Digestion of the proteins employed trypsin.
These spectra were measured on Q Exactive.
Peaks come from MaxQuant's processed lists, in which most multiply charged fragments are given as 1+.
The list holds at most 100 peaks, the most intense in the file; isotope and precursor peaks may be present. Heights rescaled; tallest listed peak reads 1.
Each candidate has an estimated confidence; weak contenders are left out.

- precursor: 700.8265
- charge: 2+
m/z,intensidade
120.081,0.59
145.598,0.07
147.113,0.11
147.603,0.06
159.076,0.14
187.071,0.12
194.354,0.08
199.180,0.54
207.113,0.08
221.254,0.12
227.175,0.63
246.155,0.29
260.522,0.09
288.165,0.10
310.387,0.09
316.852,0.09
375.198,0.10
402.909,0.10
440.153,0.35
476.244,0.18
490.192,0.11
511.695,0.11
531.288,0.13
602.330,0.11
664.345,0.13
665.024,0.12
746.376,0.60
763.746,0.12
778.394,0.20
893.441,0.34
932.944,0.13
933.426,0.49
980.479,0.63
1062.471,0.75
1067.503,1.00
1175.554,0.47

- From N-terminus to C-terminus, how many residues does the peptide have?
  Residue count: 13.

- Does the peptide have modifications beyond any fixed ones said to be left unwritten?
  None to report.

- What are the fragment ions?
  y2 +AR (246.16), y3 +E (375.20), y4 +T (476.24), y7 +NGV (746.38), y8 +F (893.44), y9 +S (980.48), y10 +S (1067.50), b2 +DA (187.07), b5-H2O (490.19), a2 (159.08), Imm-F (120.08)

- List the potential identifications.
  {"DAFSSFNGVTEAR": "almost certain"}

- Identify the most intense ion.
  It is y10 at m/z 1067.503: the last 10 residues (SSFNGVTEAR), charge 1+.

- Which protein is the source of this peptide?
  Small ribosomal subunit protein uS19m (RPS19, P39697), residues 49 to 61; it is shared, with other genes numbering 1.

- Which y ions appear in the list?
  y2, y3, y4, y7, y8, y9 and y10.